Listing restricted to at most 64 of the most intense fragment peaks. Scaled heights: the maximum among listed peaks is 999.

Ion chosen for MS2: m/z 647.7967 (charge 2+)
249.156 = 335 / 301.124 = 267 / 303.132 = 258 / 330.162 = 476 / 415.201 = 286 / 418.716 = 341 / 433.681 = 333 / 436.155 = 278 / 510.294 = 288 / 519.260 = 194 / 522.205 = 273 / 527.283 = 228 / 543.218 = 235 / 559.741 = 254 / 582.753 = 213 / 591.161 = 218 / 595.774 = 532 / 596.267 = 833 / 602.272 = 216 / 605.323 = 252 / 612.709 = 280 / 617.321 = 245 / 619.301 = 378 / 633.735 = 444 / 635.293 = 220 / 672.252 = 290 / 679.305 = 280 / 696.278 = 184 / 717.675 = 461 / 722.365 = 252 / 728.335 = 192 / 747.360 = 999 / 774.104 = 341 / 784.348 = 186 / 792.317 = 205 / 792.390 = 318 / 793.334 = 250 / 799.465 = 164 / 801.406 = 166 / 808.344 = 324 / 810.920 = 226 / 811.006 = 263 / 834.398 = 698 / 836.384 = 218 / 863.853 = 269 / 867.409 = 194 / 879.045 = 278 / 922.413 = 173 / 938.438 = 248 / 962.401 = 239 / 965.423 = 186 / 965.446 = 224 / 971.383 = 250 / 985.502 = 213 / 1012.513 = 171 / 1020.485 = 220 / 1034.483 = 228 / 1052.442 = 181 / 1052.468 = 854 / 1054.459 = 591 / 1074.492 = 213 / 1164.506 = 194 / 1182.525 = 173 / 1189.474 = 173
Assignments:
- y5, 619.301
- y6 +Q, 747.360
- y7 +S, 834.398
- y8 +M, 965.446
- y9 +S, 1052.468
- b3 +IES, 330.162
- y5-NH3, 602.272
- y10-NH3, 1164.506
- y10-NH3²⁺, 582.753
ID: IESMSQDTEVR (99%)
Modifications: none
Chemical formula: C51H87N15O22S
Matched intensity: 22%
Backbone bonds with an ion: 5 of 10
Precursor neutral mass: 1293.579 Da

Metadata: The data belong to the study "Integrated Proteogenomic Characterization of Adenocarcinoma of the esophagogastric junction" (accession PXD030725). The sample under study is from Homo sapiens. Sample details: material: esophagogastric junction tissue. Digestion of the proteins employed trypsin. Spectra from autoflex.